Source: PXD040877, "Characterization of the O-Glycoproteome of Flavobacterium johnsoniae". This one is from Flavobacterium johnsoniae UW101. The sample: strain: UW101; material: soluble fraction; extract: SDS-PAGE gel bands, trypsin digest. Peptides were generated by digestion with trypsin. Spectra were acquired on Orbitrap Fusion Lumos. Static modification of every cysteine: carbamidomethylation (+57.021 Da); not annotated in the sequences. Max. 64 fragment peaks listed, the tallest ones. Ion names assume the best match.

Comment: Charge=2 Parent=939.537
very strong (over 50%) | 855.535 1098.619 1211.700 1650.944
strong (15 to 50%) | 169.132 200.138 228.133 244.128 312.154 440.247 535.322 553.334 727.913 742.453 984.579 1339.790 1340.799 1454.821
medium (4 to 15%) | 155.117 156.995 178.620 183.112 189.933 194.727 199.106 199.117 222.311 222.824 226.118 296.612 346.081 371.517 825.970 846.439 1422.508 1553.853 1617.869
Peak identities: y7 742.453 | y8 855.535 | y9 984.579 | y10 1098.619 | y11 1211.700 | y12 1339.790 | y13 1454.821 | y13(2+) 727.913 | y15 1650.944 | y15(2+) 825.970 | b2 228.133 | a2 200.138 | internal DK 244.128 | internal PVD 312.154 | internal PVDK 440.247 | internal PVDKL 553.334 | y12 isotope 1340.799
ID: NIPVDKLNEIANGLLAR(me2) [moderate]
Neutral mass: 1877.059 Da